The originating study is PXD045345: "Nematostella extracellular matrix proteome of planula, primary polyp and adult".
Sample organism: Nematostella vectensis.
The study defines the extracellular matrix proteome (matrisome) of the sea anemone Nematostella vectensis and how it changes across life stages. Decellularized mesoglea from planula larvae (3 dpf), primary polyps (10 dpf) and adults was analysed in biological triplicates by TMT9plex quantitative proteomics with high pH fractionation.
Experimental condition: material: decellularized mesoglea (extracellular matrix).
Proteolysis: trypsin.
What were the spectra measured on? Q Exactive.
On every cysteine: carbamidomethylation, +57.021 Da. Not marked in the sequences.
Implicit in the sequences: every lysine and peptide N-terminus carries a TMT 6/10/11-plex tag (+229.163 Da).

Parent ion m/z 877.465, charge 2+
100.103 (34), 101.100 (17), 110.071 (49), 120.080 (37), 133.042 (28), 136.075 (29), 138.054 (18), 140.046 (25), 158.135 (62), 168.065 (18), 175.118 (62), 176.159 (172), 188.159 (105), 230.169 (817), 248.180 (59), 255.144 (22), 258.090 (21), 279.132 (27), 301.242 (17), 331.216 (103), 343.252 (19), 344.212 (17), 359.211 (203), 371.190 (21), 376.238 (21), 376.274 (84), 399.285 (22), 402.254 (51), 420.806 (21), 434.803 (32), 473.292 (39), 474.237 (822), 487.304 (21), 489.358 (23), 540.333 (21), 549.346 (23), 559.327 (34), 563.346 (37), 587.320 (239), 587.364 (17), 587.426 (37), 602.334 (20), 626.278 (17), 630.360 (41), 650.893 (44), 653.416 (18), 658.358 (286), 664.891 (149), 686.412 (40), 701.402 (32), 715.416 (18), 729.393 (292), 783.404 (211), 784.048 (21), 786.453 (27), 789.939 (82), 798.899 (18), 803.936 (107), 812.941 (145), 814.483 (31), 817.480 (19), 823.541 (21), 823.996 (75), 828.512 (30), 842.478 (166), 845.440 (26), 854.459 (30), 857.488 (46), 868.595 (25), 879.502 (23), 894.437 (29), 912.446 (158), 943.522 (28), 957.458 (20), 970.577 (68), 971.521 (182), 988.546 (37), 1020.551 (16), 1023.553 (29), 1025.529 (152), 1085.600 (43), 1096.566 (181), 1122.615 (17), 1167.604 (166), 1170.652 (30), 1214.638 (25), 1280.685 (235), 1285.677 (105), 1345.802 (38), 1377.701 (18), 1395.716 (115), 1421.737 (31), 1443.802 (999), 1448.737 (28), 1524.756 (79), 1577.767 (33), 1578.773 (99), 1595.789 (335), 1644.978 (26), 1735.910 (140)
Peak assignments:
783.404,y4
912.446,y5 +E
1025.529,y6 +L
1096.566,y7 +A
1167.604,y8 +A
1280.685,y9 +L
1395.716,y10 +D
359.211,b1 +E
474.237,b2 +D
587.320,b3 +L
658.358,b4 +A
729.393,b5 +A
842.478,b6 +L
971.521,b7 +E
664.891,b8^2+ +K
1443.802,b9 +D
803.936,b10^2+ +Y
894.437,y5-H2O
1377.701,y10-H2O
331.216,a1
559.327,a3
630.360,a4
701.402,a5
814.483,a6
943.522,a7
371.190,internal DLAA
473.292,internal KD
487.304,internal EK
602.334,internal EKD
715.416,internal LEKD
136.075,imm(Y)
230.169,intact tag
Putative IDs: {"EDLAALEKDYE": "secure"}
PTMs: only the fixed ones | Molecular formula: C72[13C]8H126N14[15N]2O27 | Share of listed intensity explained: 66% | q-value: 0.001 | Neutral mass: 1752.915 Da | Specificity: one end was not made by the enzyme | Order not fixed by the main ion series: none